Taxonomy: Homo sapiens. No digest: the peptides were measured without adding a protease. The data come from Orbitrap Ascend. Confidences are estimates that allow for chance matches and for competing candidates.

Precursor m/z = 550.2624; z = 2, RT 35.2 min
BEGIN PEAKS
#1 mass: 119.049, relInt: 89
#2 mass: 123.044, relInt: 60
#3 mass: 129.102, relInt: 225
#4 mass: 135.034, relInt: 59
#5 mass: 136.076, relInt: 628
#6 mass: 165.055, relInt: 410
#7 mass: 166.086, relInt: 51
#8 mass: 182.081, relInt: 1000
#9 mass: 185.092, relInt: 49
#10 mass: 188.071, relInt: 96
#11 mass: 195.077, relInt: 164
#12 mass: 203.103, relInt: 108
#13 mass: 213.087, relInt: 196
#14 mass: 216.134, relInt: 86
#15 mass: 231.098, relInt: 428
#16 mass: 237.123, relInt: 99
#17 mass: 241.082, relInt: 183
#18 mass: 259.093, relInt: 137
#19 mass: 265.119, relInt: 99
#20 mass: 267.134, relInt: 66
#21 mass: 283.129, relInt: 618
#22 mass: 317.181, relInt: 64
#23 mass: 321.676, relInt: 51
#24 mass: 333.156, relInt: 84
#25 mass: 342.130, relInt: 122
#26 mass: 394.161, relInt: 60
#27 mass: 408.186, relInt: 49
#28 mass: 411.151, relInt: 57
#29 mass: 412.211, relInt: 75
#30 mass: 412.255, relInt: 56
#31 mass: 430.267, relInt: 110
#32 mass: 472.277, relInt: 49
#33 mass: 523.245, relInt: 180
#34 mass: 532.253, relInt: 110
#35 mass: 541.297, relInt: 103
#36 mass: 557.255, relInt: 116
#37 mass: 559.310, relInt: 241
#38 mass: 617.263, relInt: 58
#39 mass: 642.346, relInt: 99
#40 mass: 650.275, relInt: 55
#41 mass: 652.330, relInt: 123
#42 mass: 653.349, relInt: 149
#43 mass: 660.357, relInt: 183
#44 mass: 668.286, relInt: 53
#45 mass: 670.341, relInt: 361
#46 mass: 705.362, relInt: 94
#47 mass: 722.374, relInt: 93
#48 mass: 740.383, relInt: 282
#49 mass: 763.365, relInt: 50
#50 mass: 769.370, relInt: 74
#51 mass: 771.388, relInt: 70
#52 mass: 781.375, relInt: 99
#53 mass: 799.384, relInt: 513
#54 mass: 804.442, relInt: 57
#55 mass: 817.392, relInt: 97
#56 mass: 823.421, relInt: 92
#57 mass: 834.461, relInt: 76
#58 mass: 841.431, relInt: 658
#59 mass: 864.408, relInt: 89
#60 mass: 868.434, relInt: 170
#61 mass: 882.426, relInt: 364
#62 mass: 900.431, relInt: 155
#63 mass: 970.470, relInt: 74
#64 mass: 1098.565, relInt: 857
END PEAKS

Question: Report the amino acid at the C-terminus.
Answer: Tyrosine (Y).

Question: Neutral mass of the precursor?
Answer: The value is 1098.510 Da, the product of (m/z − 1.00728) and 2.

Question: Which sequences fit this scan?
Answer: EETSKIETY
Assignment confidence: very strong
Could also be: -

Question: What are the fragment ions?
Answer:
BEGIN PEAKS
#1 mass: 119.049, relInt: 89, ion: ?
#2 mass: 123.044, relInt: 60, ion: ?
#3 mass: 129.102, relInt: 225, ion: ?
#4 mass: 135.034, relInt: 59, ion: ?
#5 mass: 136.076, relInt: 628, ion: Imm-Y
#6 mass: 165.055, relInt: 410, ion: ?
#7 mass: 166.086, relInt: 51, ion: ?
#8 mass: 182.081, relInt: 1000, ion: y1
#9 mass: 185.092, relInt: 49, ion: ?
#10 mass: 188.071, relInt: 96, ion: ?
#11 mass: 195.077, relInt: 164, ion: ?
#12 mass: 203.103, relInt: 108, ion: ?
#13 mass: 213.087, relInt: 196, ion: ?
#14 mass: 216.134, relInt: 86, ion: SK internal
#15 mass: 231.098, relInt: 428, ion: a2
#16 mass: 237.123, relInt: 99, ion: ?
#17 mass: 241.082, relInt: 183, ion: b2-H2O
#18 mass: 259.093, relInt: 137, ion: b2
#19 mass: 265.119, relInt: 99, ion: y2-H2O
#20 mass: 267.134, relInt: 66, ion: ?
#21 mass: 283.129, relInt: 618, ion: y2
#22 mass: 317.181, relInt: 64, ion: TSK internal
#23 mass: 321.676, relInt: 51, ion: ?
#24 mass: 333.156, relInt: 84, ion: ?
#25 mass: 342.130, relInt: 122, ion: b3-H2O
#26 mass: 394.161, relInt: 60, ion: y3-H2O
#27 mass: 408.186, relInt: 49, ion: ?
#28 mass: 411.151, relInt: 57, ion: ?
#29 mass: 412.211, relInt: 75, ion: y7-H2O(2+)
#30 mass: 412.255, relInt: 56, ion: ?
#31 mass: 430.267, relInt: 110, ion: TSKI internal
#32 mass: 472.277, relInt: 49, ion: KIET internal
#33 mass: 523.245, relInt: 180, ion: ?
#34 mass: 532.253, relInt: 110, ion: ?
#35 mass: 541.297, relInt: 103, ion: ?
#36 mass: 557.255, relInt: 116, ion: b5-H2O
#37 mass: 559.310, relInt: 241, ion: ?
#38 mass: 617.263, relInt: 58, ion: ?
#39 mass: 642.346, relInt: 99, ion: ?
#40 mass: 650.275, relInt: 55, ion: ?
#41 mass: 652.330, relInt: 123, ion: ?
#42 mass: 653.349, relInt: 149, ion: y5
#43 mass: 660.357, relInt: 183, ion: ?
#44 mass: 668.286, relInt: 53, ion: ?
#45 mass: 670.341, relInt: 361, ion: b6-H2O
#46 mass: 705.362, relInt: 94, ion: ?
#47 mass: 722.374, relInt: 93, ion: y6-H2O
#48 mass: 740.383, relInt: 282, ion: y6
#49 mass: 763.365, relInt: 50, ion: ?
#50 mass: 769.370, relInt: 74, ion: ?
#51 mass: 771.388, relInt: 70, ion: ?
#52 mass: 781.375, relInt: 99, ion: ?
#53 mass: 799.384, relInt: 513, ion: b7-H2O
#54 mass: 804.442, relInt: 57, ion: ?
#55 mass: 817.392, relInt: 97, ion: b7
#56 mass: 823.421, relInt: 92, ion: y7-H2O
#57 mass: 834.461, relInt: 76, ion: ?
#58 mass: 841.431, relInt: 658, ion: y7
#59 mass: 864.408, relInt: 89, ion: ?
#60 mass: 868.434, relInt: 170, ion: ?
#61 mass: 882.426, relInt: 364, ion: ?
#62 mass: 900.431, relInt: 155, ion: b8-H2O
#63 mass: 970.470, relInt: 74, ion: y8
#64 mass: 1098.565, relInt: 857, ion: ?
END PEAKS

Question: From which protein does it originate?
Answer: Zinc finger and BTB domain-containing protein 38 (ZBTB38, Q8NAP3), residues 810 to 818.